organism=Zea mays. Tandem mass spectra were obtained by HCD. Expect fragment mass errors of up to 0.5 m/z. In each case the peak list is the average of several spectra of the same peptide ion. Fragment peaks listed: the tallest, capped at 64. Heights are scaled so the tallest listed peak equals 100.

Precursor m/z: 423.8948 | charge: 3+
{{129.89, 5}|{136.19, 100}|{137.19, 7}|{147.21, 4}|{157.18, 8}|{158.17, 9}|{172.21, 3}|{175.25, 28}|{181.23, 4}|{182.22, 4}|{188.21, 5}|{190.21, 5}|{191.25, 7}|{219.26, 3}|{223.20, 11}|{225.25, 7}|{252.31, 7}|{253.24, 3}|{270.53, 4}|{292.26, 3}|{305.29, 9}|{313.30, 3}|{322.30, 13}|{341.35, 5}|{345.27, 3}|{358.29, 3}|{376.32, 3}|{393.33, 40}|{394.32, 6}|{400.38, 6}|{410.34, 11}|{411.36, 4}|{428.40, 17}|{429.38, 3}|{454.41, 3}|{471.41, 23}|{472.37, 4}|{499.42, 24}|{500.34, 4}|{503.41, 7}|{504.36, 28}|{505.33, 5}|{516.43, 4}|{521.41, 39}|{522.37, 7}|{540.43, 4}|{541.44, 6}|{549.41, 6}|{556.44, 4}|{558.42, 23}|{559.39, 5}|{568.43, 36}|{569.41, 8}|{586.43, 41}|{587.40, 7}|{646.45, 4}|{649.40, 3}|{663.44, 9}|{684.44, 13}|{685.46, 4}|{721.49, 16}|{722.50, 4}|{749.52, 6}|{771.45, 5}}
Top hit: RLASASYQAFR, high
Molecular formula: C56H88N18O16; Explained intensity: 70%; Backbone bonds with an ion: 8 of 10; Residues the ladder does not order: R1-A3
Assigned peaks:
- Y immonium, 136.19
- y(1)-H2O, 157.18
- y(1)-NH3, 158.17
- y(1), 175.25
- b(2)-H2O, 252.31
- y(2)-NH3, 305.29
- a(3), 313.30
- y(2), 322.30
- b(3), 341.35
- y(3)-NH3, 376.32
- y(3), 393.33
- y(3) isotope, 394.32
- b(4)-H2O, 410.34
- b(4), 428.40
- b(4) isotope, 429.38
- b(5), 499.42
- b(5) isotope, 500.34
- y(4)-H2O, 503.41
- y(4)-NH3, 504.36
- y(4)-NH3 isotope, 505.33
- y(4), 521.41
- y(4) isotope, 522.37
- b(6)-H2O, 568.43
- b(6)-H2O isotope, 569.41
- b(6), 586.43
- b(6) isotope, 587.40
- y(5), 684.44
- y(5) isotope, 685.46
- b(7), 749.52
- y(6), 771.45